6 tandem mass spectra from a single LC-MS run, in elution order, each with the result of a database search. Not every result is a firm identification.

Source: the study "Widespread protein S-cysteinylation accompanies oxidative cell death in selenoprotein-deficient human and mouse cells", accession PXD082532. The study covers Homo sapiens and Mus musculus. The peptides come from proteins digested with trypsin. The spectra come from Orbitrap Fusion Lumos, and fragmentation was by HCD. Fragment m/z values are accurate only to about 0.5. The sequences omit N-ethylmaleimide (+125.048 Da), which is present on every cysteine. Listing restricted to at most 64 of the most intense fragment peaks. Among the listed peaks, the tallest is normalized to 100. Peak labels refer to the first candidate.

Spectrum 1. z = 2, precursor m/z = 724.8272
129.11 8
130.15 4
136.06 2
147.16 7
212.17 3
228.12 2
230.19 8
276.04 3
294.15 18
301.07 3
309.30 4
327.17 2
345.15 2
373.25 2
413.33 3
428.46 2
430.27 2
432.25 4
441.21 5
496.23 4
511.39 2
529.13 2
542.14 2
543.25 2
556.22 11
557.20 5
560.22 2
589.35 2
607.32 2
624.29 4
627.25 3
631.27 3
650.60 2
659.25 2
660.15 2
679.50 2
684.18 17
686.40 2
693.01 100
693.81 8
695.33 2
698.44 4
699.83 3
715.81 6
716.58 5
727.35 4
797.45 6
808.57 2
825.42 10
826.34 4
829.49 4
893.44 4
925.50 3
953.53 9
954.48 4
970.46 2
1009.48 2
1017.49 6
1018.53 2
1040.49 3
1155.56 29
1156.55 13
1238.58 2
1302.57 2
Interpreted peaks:
147.16  y1
294.15  y2
496.23  y4
624.29  y5
893.44  y8
441.21  b3
556.22  b4
627.25  b5
825.42  b7
953.53  b8
1040.49  b9
1155.56  b10
1302.57  b11
607.32  y5-NH3
698.44  a6
797.45  a7
925.50  a8
129.11  a1 or y1-H2O
715.81  p-H2O²⁺
557.20  b4 M+1
826.34  b7 M+1
954.48  b8 M+1
1156.55  b10 M+1
Best match: RFDDAVVQSDM(ox)K plus a sodium ion in place of a proton (+21.982 Da), site not determined, probability 90%

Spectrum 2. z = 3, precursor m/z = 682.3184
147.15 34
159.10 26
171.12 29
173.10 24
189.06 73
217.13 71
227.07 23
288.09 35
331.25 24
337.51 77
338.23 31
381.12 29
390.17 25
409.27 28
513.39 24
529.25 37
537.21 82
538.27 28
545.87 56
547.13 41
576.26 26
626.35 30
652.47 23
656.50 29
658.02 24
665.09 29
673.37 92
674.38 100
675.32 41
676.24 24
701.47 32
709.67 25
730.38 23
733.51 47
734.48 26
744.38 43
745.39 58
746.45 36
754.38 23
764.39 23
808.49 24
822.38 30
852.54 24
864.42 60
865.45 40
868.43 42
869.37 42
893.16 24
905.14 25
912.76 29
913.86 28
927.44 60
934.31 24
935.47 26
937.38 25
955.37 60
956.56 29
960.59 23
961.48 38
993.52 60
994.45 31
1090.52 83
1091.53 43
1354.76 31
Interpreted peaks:
147.15  y1
331.25  y3
547.13  y5
733.51  y6
864.42  y7
993.52  y8
1090.52  y9
545.87  y9²⁺
529.25  b4
626.35  b5
754.38  b7
868.43  b8
955.37  b9
935.47  y17-H2O²⁺
937.38  b9-H2O
159.10  immonium W
734.48  y6 M+1
865.45  y7 M+1
956.56  b9 M+1
994.45  y8 M+1
1091.53  y9 M+1
Best match: (ac)-DNTRPGANSPEMWSEAIK, probability 75%; alternatively another sequence or form, probability 25%

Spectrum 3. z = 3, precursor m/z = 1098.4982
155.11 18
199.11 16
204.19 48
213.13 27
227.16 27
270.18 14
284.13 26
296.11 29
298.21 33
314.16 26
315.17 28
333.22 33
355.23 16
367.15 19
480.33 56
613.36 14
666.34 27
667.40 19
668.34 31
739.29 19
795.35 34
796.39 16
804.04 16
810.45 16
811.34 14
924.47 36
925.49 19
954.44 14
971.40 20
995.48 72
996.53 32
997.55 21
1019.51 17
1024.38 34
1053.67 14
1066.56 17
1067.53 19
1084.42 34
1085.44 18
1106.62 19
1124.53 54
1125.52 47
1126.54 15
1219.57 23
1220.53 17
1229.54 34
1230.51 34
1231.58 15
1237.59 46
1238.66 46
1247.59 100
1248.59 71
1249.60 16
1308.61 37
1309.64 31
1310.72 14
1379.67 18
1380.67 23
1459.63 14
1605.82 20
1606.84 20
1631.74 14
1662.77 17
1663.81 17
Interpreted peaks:
204.19  y2
333.22  y3
480.33  y4
666.34  y5
795.35  y6
924.47  y7
995.48  y8
1124.53  y9
1237.59  y10
1308.61  y11
1379.67  y12
1605.82  y14
1662.77  y15
1024.38  y19²⁺
613.36  b5
971.40  b8
1084.42  b9
1247.59  b10
1459.63  b12
1631.74  b14
315.17  y3-H2O
199.11  b2-NH3
954.44  b8-NH3
1066.56  b9-H2O
1067.53  b9-NH3
1229.54  b10-H2O
796.39  y6 M+1
925.49  y7 M+1
996.53  y8 M+1
1125.52  y9 M+1
1248.59  b10 M+1
1309.64  y11 M+1
1606.84  y14 M+1
1663.81  y15 M+1
Best match: KSDLFQDDLYPDTAGPEAALEAEEWFEGK plus a sodium ion in place of a proton (+21.982 Da), site not determined, probability 90%

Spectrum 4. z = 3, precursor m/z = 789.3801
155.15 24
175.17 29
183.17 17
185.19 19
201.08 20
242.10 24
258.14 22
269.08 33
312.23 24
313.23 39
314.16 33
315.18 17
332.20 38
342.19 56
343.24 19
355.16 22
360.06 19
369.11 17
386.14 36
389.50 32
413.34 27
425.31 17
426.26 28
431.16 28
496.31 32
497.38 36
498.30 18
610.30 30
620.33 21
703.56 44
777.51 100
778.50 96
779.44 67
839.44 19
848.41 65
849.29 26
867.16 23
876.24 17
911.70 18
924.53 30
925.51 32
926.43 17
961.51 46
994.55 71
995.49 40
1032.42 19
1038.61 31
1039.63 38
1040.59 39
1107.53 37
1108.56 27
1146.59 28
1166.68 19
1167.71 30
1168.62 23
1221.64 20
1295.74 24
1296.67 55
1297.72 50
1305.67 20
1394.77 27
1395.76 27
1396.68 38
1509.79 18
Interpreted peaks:
175.17  y1
620.33  y5
848.41  y6
961.51  y7
1032.42  y8
1146.59  y9
1509.79  y12
258.14  b4²⁺
994.55  b9
1107.53  b10
703.56  b13²⁺
1039.63  b18²⁺
839.44  b8-H2O
386.14  y3 or a3
849.29  y6 M+1
995.49  b9 M+1
1108.56  b10 M+1
Best match: HLYTLDGGDIINALCFSPNR with a sodium ion in place of a proton (+21.982 Da) (unlocalised), probability 90%

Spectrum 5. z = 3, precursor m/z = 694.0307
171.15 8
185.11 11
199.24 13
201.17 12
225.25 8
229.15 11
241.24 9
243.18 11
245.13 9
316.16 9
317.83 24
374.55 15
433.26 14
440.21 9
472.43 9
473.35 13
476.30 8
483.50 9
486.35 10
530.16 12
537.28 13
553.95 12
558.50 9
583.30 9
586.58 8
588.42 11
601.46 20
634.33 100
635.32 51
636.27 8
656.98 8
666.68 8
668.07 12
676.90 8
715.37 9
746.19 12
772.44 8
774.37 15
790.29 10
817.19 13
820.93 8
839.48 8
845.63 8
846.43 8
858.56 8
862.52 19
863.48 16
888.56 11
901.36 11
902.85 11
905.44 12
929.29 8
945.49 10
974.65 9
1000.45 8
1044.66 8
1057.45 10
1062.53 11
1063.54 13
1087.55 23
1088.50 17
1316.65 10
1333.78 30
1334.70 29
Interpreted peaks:
537.28  y4
634.33  y5
317.83  y5²⁺
862.52  y7
1062.53  y9
588.42  y10²⁺
171.15  b1
530.16  b4
790.29  b6
905.44  b7
1333.78  b11
1044.66  y9-H2O
1000.45  b8-H2O
1087.55  b9-H2O
433.26  b3 or y3-NH3
635.32  y5 M+1
1088.50  b9-H2O M+1
1334.70  b11 M+1
Best match: (ac)-KFDPFLDLSLDIPSQFR, probability 55%; alternatively K(ac)FDPFLDLSLDIPSQFR, probability 5%; alternatively another sequence or form, probability 40%

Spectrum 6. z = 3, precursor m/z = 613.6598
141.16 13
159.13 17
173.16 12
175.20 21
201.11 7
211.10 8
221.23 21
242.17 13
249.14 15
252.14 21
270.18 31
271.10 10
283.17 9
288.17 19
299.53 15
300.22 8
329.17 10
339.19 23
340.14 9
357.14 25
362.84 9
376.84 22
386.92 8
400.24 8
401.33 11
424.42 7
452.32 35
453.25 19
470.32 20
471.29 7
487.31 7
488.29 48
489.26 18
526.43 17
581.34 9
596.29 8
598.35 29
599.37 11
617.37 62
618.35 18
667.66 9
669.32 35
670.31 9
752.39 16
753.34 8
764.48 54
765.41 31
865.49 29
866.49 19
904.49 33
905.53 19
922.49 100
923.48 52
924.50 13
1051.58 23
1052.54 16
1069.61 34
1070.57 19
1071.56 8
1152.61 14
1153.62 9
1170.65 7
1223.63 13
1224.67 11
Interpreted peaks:
175.20  y1
288.17  y2
401.33  y3
201.11  y3²⁺
488.29  y4
617.37  y5
764.48  y6
865.49  y7
922.49  y8
1069.61  y9
1170.65  y10
270.18  b2
357.14  b3
470.32  b4
598.35  b5
669.32  b6
424.42  y7-H2O²⁺
1051.58  y9-H2O
526.43  y9-H2O²⁺
1152.61  y10-H2O
1223.63  y11-H2O
252.14  b2-H2O
339.19  b3-H2O
452.32  b4-H2O
581.34  b5-NH3
752.39  b7-H2O
242.17  a2
329.17  a3
489.26  y4 M+1
618.35  y5 M+1
670.31  b6 M+1
765.41  y6 M+1
866.49  y7 M+1
923.48  y8 M+1
1052.54  y9-H2O M+1
1070.57  y9 M+1
1153.62  y10-H2O M+1
1224.67  y11-H2O M+1
Best match: (ac)-VQSLQATFGTFESILR, probability 85%; alternatively another sequence or form, probability 15%